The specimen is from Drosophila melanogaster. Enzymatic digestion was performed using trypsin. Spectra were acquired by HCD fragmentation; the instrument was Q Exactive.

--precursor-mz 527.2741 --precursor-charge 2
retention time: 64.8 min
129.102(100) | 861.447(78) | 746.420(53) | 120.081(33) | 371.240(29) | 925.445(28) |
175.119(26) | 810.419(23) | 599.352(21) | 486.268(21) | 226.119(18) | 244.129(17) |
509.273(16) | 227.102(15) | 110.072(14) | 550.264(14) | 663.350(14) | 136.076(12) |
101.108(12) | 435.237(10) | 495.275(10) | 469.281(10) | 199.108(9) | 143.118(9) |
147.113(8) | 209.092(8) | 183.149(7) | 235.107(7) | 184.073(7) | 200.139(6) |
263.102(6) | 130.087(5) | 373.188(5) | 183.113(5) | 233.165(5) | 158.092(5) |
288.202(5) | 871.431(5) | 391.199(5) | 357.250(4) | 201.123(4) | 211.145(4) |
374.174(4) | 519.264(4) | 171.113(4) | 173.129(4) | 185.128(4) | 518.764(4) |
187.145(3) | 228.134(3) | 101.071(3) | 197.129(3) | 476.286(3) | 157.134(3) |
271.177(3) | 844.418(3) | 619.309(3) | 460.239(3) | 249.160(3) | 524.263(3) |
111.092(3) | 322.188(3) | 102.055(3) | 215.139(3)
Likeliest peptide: KDFLDM[Oxidation]LR - almost certain, 99%
Formula: C46H76N12O14S; Share of listed intensity explained: 60%; Cleavages seen: 7 of 7; Neutral mass: 1052.534 Da; Order not shown by the fragments: none
Peaks accounted for:
129.102(100) [unassigned] | 861.447(78) [y7-CH4SO] | 746.420(53) [y6-CH4SO] | 120.081(33) [immonium F] | 371.240(29) [y3-CH4SO] | 925.445(28) [y7] |
175.119(26) [y1] | 810.419(23) [y6] | 599.352(21) [y5-CH4SO] | 486.268(21) [b4-H2O] | 226.119(18) [b2-H2O] | 244.129(17) [b2] |
509.273(16) [unassigned] | 227.102(15) [b2-NH3] | 110.072(14) [unassigned] | 550.264(14) [y4] | 663.350(14) [y5] | 136.076(12) [unassigned] |
101.108(12) [a1] | 435.237(10) [y3] | 495.275(10) [parent-CH4SO++] | 469.281(10) [unassigned] | 199.108(9) [unassigned] | 143.118(9) [unassigned] |
147.113(8) [unassigned] | 209.092(8) [unassigned] | 183.149(7) [unassigned] | 235.107(7) [unassigned] | 184.073(7) [unassigned] | 200.139(6) [unassigned] |
263.102(6) [unassigned] | 130.087(5) [unassigned] | 373.188(5) [b3-H2O] | 183.113(5) [unassigned] | 233.165(5) [unassigned] | 158.092(5) [y1-NH3] |
288.202(5) [y2] | 871.431(5) [unassigned] | 391.199(5) [b3] | 357.250(4) [unassigned] | 201.123(4) [unassigned] | 211.145(4) [unassigned] |
374.174(4) [b3-NH3] | 519.264(4) [parent-NH3++ isotope] | 171.113(4) [unassigned] | 173.129(4) [unassigned] | 185.128(4) [unassigned] | 518.764(4) [parent-NH3++] |
187.145(3) [unassigned] | 228.134(3) [unassigned] | 101.071(3) [unassigned] | 197.129(3) [unassigned] | 476.286(3) [unassigned] | 157.134(3) [unassigned] |
271.177(3) [y2-NH3] | 844.418(3) [unassigned] | 619.309(3) [b5] | 460.239(3) [unassigned] | 249.160(3) [unassigned] | 524.263(3) [unassigned] |
111.092(3) [unassigned] | 322.188(3) [unassigned] | 102.055(3) [unassigned] | 215.139(3) [unassigned]